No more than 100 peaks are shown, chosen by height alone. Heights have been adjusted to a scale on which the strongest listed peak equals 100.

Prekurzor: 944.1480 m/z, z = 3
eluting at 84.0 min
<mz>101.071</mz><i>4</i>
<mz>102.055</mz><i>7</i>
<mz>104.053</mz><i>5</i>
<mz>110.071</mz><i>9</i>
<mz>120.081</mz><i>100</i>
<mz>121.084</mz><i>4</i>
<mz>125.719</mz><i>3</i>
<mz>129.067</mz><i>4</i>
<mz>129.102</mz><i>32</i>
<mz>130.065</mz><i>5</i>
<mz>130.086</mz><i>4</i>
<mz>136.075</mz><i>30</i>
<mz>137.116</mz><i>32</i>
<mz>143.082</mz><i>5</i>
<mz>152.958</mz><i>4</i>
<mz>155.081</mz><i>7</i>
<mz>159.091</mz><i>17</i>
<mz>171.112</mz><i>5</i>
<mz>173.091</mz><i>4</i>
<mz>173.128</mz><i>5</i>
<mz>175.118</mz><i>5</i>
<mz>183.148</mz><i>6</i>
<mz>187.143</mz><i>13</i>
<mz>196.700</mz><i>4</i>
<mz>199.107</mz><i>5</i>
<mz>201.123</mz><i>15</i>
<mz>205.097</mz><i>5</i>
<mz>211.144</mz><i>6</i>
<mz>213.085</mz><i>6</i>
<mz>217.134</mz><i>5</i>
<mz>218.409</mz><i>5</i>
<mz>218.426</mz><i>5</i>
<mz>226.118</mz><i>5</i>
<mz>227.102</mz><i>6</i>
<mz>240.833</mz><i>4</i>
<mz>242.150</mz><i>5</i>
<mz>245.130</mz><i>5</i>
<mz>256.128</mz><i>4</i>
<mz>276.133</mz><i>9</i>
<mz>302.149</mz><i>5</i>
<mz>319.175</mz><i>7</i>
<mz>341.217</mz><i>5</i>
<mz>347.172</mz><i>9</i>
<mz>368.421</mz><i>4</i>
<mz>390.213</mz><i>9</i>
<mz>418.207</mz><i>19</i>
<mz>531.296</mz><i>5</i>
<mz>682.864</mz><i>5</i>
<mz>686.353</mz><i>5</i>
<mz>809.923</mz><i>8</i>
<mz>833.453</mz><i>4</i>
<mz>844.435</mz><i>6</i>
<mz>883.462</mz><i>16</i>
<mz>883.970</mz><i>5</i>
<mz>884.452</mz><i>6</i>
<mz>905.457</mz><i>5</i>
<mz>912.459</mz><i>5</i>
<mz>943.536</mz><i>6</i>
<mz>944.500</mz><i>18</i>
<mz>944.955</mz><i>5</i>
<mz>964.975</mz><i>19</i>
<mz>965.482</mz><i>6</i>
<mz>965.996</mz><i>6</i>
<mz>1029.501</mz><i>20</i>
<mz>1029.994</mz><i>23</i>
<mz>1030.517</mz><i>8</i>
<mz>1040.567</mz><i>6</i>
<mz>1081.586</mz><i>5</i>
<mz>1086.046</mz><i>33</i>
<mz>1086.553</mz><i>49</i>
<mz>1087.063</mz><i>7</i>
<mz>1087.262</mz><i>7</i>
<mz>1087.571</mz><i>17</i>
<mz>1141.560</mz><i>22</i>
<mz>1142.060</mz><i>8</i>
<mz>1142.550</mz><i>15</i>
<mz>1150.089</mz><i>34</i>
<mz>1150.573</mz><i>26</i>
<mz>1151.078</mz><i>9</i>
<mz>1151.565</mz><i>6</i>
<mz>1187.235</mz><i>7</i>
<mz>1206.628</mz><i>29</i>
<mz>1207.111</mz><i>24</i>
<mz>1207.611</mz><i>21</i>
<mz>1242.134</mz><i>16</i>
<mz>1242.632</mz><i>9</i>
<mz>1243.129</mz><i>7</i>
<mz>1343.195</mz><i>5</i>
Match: AGFAALQLEYFFTAGPDEVRAWTIR with an M+1 precursor (prob. 90%)
Modifications: none; Elemental formula: C133H193N33O36; Backbone bonds with an ion: 11 of 24; Source protein: Obg-like ATPase 1 (OLA1, Q9NTK5); Observed mass: 2829.422 Da (M+1 peak); Order not fixed by the main ion series: A1-G2, F12-I24
Fragment annotation: 101.071 = a(2), 102.055 = immonium E, 120.081 = immonium F, 121.084 = immonium F iso1, 129.067 = b(2), 136.075 = immonium Y, 143.082 = int(AA), 155.081 = int(GP), 159.091 = immonium W, 173.091 = int(TA), 175.118 = y(1), 205.097 = int(GF), 213.085 = int(PD), 226.118 = int(AGP), 242.150 = int(LQ), 276.133 = b(3), 319.175 = a(4), 347.172 = b(4), 390.213 = a(5), 418.207 = b(5), 531.296 = b(6), 809.923 = y(14)^2, 883.462 = y(15)^2, 883.970 = y(15)^2 iso1, 884.452 = b(9)-17, 964.975 = y(16)^2, 965.482 = y(16)^2 iso1, 1029.501 = y(17)^2, 1029.994 = y(17)^2 iso1, 1086.046 = y(18)^2, 1086.553 = y(18)^2 iso1, 1087.063 = y(18)^2 iso2, 1087.571 = y(18)^2 iso3, 1141.560 = y(19)-17^2, 1142.060 = y(19)-17^2 iso1, 1150.089 = y(19)^2, 1206.628 = y(20)^2, 1242.134 = y(21)^2, 1242.632 = y(21)^2 iso1, 1243.129 = y(21)^2 iso2

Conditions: Source species: Homo sapiens. Sample conditions: material: cell lysate; method: SILAC, Q Exactive; silac pair: MCF-10A vs MCF-7. Digest: trypsin. Fragmentation | HCD.